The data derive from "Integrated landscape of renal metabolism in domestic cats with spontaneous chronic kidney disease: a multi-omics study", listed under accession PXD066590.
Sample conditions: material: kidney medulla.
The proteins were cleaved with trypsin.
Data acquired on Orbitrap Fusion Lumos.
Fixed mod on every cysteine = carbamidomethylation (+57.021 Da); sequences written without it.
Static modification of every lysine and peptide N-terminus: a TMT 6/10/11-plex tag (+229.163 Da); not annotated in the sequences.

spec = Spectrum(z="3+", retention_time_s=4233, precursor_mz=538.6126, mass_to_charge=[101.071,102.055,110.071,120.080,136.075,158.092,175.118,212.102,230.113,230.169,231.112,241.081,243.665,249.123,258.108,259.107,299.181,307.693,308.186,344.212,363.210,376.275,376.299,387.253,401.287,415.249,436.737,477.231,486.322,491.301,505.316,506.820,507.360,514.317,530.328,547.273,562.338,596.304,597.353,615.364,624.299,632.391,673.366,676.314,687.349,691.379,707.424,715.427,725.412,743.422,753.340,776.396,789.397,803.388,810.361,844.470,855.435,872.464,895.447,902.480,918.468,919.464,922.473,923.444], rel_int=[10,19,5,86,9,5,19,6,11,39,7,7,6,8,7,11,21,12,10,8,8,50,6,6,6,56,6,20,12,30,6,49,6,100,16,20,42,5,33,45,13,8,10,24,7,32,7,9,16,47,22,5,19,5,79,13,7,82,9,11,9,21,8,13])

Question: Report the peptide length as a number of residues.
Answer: 10 amino acid residues.

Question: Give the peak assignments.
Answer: y1 +K at 376.275, y2 +D at 491.301, y3 +A at 562.338, y4 +E at 691.379, b2 +SC at 477.231, b3 +F at 624.299, b4 +E at 753.340, b5 +G at 810.361, b6 +L at 923.444, y4-H2O at 673.366, a3 at 596.304, a6 at 895.447, immonium E at 102.055, immonium F at 120.080, cleaved tag at 230.169

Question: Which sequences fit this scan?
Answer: SCFEGLEADK
Match confidence: confident
Also possible: none

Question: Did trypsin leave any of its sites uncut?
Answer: Missed cleavages: none.